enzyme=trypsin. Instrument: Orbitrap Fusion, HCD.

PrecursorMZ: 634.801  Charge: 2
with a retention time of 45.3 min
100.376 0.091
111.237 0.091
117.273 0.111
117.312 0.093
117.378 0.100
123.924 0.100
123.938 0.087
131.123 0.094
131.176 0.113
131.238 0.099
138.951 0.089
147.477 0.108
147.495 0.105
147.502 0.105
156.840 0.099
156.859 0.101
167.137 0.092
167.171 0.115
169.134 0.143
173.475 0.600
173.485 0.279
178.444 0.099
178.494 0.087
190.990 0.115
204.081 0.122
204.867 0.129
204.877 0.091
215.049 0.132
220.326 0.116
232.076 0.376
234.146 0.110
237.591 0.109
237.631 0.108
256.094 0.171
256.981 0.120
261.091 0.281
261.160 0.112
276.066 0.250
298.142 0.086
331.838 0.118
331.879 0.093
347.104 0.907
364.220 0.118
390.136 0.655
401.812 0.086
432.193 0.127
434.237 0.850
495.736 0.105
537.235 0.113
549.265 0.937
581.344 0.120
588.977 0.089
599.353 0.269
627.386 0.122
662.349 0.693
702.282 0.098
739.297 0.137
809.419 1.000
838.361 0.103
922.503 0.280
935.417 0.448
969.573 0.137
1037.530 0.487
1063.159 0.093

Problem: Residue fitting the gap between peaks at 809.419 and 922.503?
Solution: The gap equals 113.084 and corresponds to leucine or isoleucine (L/I), which has a residue mass of 113.084.

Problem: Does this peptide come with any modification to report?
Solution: Yes, the peptide has carbamidomethylation on C2 and deamidation on N7.

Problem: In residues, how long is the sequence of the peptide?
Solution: Length: 11 residues.

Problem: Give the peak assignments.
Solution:
  434.237 y4
  549.265 y5 +N[Deamidated]
  662.349 y6 +I
  809.419 y7 +F
  922.503 y8 +I
  1037.530 y9 +D
  232.076 b2 +AC[Carbamidomethyl]
  347.104 b3 +D
  204.081 a2
  261.160 internal-IF
  276.066 internal-C[Carbamidomethyl]D

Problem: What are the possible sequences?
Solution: AC[Carbamidomethyl]DIFIN[Deamidated]TTGR
Match confidence: 99%